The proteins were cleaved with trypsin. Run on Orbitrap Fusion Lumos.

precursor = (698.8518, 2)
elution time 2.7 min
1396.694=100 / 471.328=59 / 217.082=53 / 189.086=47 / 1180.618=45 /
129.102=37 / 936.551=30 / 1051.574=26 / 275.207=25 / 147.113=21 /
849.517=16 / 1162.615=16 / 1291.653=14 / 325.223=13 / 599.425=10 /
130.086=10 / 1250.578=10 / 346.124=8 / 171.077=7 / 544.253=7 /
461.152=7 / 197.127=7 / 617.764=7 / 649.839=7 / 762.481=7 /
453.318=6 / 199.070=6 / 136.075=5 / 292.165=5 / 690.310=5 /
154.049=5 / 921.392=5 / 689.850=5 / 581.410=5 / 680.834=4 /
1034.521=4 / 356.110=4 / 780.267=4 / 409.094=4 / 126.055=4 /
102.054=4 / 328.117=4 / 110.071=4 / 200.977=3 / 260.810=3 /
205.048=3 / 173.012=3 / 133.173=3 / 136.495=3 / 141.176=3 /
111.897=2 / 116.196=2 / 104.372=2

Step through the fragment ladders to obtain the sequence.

A precursor at m/z 698.8518 with charge 2+ means a neutral mass of 1395.689 Da.

y fragments, read from the C-terminus, starting with one water and one proton (19.018):
y1 147.113: +128.095 = K
y2 275.207: +128.094 = K
y4 471.328: +196.121 = a mass that would fit P + V
y5 599.425: +128.097 = K
y6 762.481: +163.056 = Y
y7 849.517: +87.036 = S
y8 936.551: +87.034 = S
y9 1051.574: +115.023 = D
y10 1180.618: +129.044 = E
From the last y ion to the intact peptide (MH+): 216.08 = a mass that would fit D + T, or E + S

b series, N-terminal end first, starting from the mass of a proton (1.007):
b2 217.082: +216.075 = a mass that would fit D + T, or E + S
b3 346.124: +129.042 = E
b4 461.152: +115.028 = D
b(n) 1250.578: +789.426 = an unresolved gap
From the last b ion up to MH+ less water: 128.11 = K

Combined: (216.075 Da)EDSSYK(196.121 Da)KK. These steps give only the mass of each gap.

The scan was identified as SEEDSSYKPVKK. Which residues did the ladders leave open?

The gap of 216.075 is SE, calculated 216.075.
The gap of 196.121 is PV, calculated 196.121.
The peptide's calculated mass is 1395.688 Da.

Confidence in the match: 0.99
Annotation:
- 102.05: immonium E
- 129.10: y(1)-18
- 130.09: y(1)-17
- 136.08: immonium Y
- 147.11: y(1)
- 189.09: a(2)
- 197.13: int PV
- 199.07: b(2)-18
- 217.08: b(2)
- 275.21: y(2)
- 292.17: int YK
- 325.22: int KPV
- 346.12: b(3)
- 453.32: y(4)-18
- 461.15: b(4)
- 471.33: y(4)
- 599.43: y(5)
- 689.85: prec-18(2+)
- 762.48: y(6)
- 780.27: b(7)-18
- 849.52: y(7)
- 936.55: y(8)
- 1051.57: y(9)
- 1162.62: y(10)-18
- 1180.62: y(10)
- 1250.58: b(11)
- 1291.65: y(11)-18
- 1396.69: prec